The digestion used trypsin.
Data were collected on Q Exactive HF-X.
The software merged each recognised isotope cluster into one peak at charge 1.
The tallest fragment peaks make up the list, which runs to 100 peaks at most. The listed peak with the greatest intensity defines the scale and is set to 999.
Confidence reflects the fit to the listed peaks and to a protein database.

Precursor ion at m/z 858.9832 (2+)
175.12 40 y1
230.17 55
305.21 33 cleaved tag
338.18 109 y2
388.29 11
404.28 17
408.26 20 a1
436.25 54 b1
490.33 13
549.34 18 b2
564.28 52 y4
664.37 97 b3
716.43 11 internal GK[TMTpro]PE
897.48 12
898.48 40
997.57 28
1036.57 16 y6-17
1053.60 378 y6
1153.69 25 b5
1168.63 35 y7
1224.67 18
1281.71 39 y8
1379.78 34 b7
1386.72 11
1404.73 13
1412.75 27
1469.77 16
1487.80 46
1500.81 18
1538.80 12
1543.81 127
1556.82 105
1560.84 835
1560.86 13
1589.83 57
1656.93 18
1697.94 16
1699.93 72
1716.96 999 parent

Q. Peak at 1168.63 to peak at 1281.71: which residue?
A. A gap of 113.08 fits leucine or isoleucine (L/I), residue mass 113.08.

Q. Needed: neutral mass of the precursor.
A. The expression (m/z − 1.00728) × 2 evaluates to 1715.952 Da.

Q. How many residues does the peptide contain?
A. The peptide has 9 residues.

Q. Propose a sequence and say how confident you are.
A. [TMTpro]-MIDGK[TMTpro]PEYR [very high]